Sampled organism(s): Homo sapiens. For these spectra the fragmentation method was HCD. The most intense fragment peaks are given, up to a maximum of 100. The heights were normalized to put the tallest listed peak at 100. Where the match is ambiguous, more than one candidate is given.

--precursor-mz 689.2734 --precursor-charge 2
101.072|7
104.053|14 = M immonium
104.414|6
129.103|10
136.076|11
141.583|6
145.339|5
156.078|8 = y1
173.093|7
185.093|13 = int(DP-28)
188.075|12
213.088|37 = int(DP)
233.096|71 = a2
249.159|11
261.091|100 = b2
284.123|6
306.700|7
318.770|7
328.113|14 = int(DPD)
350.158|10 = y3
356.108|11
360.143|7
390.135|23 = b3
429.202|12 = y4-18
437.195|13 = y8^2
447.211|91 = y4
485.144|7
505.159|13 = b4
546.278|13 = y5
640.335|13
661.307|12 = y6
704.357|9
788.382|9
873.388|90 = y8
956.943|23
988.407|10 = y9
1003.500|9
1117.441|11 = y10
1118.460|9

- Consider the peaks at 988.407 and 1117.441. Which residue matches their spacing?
  The spacing of 129.034 matches glutamate (E), whose residue mass is 129.043.

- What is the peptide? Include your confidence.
  1. MEEDPDDVPHGH (99%)

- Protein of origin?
  N-alpha-acetyltransferase 10 (NAA10, P41227), residues 60 to 71.

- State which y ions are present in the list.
  y1, y3, y4, y5, y6, y8, y9 and y10.

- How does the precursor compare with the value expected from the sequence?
  Error +1.4 ppm vs. calculated m/z 689.2724.

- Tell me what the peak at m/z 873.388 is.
  That peak, m/z 873.388, is y8: the last 8 residues (PDDVPHGH), charge 1+.